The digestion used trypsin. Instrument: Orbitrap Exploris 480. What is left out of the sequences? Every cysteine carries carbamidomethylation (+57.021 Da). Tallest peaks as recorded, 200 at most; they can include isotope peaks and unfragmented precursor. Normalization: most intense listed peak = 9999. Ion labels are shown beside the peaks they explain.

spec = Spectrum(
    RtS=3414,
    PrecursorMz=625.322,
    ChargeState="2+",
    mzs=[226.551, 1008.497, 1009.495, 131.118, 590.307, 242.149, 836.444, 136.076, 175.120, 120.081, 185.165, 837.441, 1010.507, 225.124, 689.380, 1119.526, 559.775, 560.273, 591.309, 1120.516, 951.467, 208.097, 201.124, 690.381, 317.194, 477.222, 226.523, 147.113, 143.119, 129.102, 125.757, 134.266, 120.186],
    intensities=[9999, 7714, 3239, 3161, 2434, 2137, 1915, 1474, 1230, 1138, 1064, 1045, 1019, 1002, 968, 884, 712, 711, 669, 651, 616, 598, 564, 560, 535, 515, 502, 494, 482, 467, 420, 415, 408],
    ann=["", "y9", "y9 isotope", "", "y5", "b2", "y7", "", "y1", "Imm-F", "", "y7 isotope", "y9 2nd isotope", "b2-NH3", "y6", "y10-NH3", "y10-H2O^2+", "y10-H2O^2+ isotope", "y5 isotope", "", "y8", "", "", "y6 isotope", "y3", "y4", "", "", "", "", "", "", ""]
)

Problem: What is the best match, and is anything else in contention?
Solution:
- LQGDFVLCAAR	0.99

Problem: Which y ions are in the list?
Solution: y1, y3, y4, y5, y6, y7, y8 and y9.

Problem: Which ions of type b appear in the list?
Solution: b2.